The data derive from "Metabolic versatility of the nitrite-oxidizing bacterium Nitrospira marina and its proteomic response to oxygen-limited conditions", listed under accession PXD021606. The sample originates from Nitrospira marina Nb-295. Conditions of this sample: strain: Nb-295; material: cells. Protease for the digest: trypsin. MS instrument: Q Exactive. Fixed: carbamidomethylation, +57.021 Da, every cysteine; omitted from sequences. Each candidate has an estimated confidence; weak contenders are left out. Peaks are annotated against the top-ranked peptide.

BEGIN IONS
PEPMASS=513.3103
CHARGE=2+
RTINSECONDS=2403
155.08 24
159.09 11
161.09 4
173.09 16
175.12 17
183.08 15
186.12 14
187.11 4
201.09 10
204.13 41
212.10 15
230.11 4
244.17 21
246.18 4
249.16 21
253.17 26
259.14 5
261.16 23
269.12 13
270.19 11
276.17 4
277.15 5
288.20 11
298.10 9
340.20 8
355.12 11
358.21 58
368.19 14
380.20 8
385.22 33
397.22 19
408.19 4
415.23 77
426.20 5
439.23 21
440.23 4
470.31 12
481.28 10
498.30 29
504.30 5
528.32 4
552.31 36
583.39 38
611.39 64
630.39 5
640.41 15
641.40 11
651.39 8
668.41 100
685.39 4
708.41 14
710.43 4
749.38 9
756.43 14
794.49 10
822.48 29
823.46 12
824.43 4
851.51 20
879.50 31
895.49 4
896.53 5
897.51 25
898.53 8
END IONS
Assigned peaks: none made
Leading candidate: unidentified
Observed mass: 1024.606 Da